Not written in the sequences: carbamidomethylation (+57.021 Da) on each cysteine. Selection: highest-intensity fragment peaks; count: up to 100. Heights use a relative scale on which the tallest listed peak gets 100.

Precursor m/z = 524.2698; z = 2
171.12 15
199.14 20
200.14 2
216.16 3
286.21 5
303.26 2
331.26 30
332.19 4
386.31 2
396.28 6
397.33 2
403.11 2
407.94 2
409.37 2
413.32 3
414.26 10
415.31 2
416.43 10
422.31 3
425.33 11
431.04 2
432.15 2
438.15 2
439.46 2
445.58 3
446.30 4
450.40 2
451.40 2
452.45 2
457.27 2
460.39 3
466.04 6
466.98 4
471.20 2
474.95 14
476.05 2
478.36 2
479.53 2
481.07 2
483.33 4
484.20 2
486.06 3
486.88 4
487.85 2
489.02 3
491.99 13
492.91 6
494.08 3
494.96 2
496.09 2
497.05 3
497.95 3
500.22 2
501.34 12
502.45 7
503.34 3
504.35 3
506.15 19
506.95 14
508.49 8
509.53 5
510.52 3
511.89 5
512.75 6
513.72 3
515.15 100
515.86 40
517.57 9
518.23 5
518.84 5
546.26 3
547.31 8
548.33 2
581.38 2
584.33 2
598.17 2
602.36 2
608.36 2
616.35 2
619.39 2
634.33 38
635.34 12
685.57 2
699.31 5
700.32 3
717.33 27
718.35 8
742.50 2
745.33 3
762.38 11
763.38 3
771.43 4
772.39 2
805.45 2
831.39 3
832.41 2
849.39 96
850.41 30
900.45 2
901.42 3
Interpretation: VVSQSTDPSK
Chance of being right: 0.99
Alternatives: none
Precursor mass error: +0.6 ppm; Backbone bonds with an ion: 8 of 9; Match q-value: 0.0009; Order not fixed by the main ion series: P8-S9
Peaks accounted for:
a2: 171.12
b2: 199.14
y2-H2O: 216.16
b3: 286.21
y3: 331.26
b4-H2O: 396.28
b4-H2O iso1: 397.33
b4: 414.26
b4 iso1: 415.31
y8-H2O(2+): 416.43
y8(2+): 425.33
y4: 446.30
y9(2+): 474.95
b5-H2O: 483.33
b5: 501.34
precursor-H2O(2+): 515.15
y5: 547.31
y5 iso1: 548.33
b6: 602.36
y6: 634.33
y6 iso1: 635.34
b7-H2O: 699.31
b7: 717.33
b7 iso1: 718.35
y7-NH3: 745.33
y7: 762.38
y7 iso1: 763.38
y8-H2O: 831.39
y8: 849.39
y8 iso1: 850.41
b9: 901.42

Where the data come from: Sample conditions: run type: standard; material: synthetic tryptic peptide pool. Instrument: Orbitrap Fusion ETD; fragmentation: CID. The fragment scans are low resolution (about ±0.5 m/z). Sample: chemically synthesised peptides.